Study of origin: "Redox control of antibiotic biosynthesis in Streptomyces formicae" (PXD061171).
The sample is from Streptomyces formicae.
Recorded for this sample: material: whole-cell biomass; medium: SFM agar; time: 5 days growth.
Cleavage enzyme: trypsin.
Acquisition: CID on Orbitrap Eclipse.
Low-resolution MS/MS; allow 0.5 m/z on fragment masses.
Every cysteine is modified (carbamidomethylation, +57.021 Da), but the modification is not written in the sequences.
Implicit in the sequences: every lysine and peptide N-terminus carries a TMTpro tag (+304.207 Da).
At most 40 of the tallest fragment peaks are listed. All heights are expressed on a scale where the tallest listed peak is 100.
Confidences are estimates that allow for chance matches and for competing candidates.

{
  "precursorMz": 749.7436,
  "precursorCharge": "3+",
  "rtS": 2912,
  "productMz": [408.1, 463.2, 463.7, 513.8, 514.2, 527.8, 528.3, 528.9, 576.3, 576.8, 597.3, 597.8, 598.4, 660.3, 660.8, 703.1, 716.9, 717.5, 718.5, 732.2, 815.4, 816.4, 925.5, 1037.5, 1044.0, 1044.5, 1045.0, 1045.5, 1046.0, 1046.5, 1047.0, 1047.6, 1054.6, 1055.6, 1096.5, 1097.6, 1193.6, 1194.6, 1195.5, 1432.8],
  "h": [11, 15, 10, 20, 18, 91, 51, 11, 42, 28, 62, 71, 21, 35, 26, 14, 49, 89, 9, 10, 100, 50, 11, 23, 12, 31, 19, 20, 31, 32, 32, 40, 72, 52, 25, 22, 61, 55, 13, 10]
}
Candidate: RPAPAQEPPALPAAGSQER (good, 90%)
Mods: only the fixed ones; Elemental formula: C91[13C]7H160N28[15N]2O30; Calculated monoisotopic mass: 2246.2092 Da; Precursor error: -0.1 ppm; Matched intensity: 59%; Backbone bonds with an ion: 6 of 18; Protein match: Circadian input-output histidine kinase CikA (KY5_5876, A0A291QHD3); Location: 1666-1684; Observed mass: 2246.209 Da
What each peak is: 815.4: y(8), 527.8: b(7)^2, 1054.6: b(7), 597.8: y(12)^2, 1193.6: y(12), 1194.6: y(12)+i, 1055.6: b(7)+i, 816.4: y(8)+i, 716.9: b(11)^2, 576.3: y(5), 660.3: b(10)^2, 576.8: b(8)^2, 1096.5: y(11), 1037.5: b(18)^2 or b(7)-17, 1097.6: y(11)+i, 463.2: b(6)^2, 925.5: b(6), 408.1: y(8)^2, 1432.8: b(11)